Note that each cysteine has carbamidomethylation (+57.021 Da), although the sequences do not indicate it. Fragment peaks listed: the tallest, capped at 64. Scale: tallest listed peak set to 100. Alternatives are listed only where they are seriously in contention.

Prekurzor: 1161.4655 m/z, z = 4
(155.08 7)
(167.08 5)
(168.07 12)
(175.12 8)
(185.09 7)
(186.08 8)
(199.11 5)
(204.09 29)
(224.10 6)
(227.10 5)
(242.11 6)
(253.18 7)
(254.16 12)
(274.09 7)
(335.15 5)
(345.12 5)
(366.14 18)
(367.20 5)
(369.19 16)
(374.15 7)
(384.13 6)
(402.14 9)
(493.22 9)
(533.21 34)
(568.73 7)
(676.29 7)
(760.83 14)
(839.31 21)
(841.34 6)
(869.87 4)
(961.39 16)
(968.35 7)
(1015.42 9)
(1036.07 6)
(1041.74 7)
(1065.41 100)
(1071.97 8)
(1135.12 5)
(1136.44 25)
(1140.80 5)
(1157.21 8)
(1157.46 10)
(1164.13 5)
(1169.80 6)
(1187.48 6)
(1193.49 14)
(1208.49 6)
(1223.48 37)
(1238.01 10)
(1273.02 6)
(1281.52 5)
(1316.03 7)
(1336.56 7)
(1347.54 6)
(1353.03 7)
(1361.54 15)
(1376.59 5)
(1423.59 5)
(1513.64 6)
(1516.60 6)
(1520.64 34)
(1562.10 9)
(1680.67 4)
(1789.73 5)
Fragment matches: y1+ +R 175.12, y2+ +C 335.15, y4+ +SA 493.22, y7+ +GCE 839.31, y8+ +E 968.35, y9+ +P 1065.41, y9++ 533.21, y10+ +A 1136.44, y10++ 568.73, y11+ +S 1223.48, y12+ +L 1336.56, y13+ +S 1423.59, y14+ +P 1520.64, y14++ 760.83, y15+ +C 1680.67, y18++ +PGS 961.39, b2+ +RP 254.16, b3+ +D 369.19, b5+ +FC 676.29, b9+ 1208.49, b11+ +PA 1376.59, b12+ +H 1513.64, b16++ 1015.42, b17++ +L 1071.97, b20++ +CGD 1238.01, b21++ +S 1281.52, b22++ +C 1361.54, b26++ 1562.10, b26+++ 1041.74, b29+++ +PSL 1140.80, b30+++ +S 1169.80, b31++ +A 1789.73, b31+++ 1193.49, b21-NH3++ 1273.02, b22-NH3++ 1353.03, p-NH3++++ 1157.21, int. PG 155.08, int. PS-H2O 167.08, int. PS 185.09, int. PE-CO 199.11, int. PGS-H2O 224.10, int. PE 227.10, int. PGS 242.11, int. SCP 345.12, int. SCPG 402.14, p-NH3++++ 13C 1157.46
Leading candidate: RPDFCPFQCPAHSHYELCGDSCPGSCPSLSAPEGCESACR
Conf.: high
Mass error: -1.1 ppm
Share of listed intensity explained: 79%
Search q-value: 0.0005

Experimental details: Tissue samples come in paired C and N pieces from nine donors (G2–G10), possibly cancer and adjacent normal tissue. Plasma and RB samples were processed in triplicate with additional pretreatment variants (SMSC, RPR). The sample was digested using trypsin. Fragmentation: HCD.